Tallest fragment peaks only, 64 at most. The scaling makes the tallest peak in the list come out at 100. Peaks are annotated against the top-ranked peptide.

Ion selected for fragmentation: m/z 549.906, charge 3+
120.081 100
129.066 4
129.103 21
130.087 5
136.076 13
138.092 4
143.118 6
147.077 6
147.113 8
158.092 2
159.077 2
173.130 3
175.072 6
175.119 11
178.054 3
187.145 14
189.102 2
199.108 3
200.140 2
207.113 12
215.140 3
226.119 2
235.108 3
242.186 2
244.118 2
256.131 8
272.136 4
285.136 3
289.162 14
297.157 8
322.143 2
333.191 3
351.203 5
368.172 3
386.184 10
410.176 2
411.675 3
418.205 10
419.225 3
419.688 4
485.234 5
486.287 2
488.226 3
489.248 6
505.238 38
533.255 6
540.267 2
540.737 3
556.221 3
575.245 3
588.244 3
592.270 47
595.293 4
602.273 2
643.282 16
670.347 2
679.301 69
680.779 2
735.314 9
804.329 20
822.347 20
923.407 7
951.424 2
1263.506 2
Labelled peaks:
m/z 175.119: y1 +R
m/z 289.162: y2 +N
m/z 418.205: y3 +E
m/z 505.238: y4 +S
m/z 592.270: y5 +S
m/z 679.301: y6 +S
m/z 386.184: b3 +FTH
m/z 533.255: b4 +F
m/z 735.314: b6 +SD
m/z 822.347: b7 +S
m/z 411.675: b7²⁺
m/z 158.092: y1-NH3
m/z 272.136: y2-NH3
m/z 244.118: y4-H2O²⁺
m/z 575.245: y5-NH3
m/z 368.172: b3-H2O
m/z 602.273: b5-H2O
m/z 804.329: b7-H2O
m/z 147.077: internal SS-CO
m/z 175.072: internal SS
m/z 207.113: internal FS-CO
m/z 235.108: internal FS
m/z 285.136: internal HF
m/z 322.143: internal SFS
m/z 120.081: F immonium
Peptide: FTHFSDSFSSSENR, probability 99%
Modifications: none
Theoretical neutral mass: 1646.6961 Da
Backbone bonds with an ion: 10 of 13
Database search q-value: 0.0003
Measured neutral mass: 1646.696 Da
Order not fixed by the main ion series: F1-H3, S5-D6

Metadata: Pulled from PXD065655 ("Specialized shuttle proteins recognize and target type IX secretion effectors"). The sample derives from Flavobacterium johnsoniae. Sample conditions: strain: CJ1827 (streptomycin-resistant derivative of ATCC 17061); material: cell lysate; medium: Casitone Yeast Extract (CYE); extract: anti-GFP co-immunoprecipitation after DSSO cross-linking. Protease used: trypsin. MS instrument: Q Exactive Plus. Processing: isotope clusters collapsed and converted to charge 1; other peaks left as measured.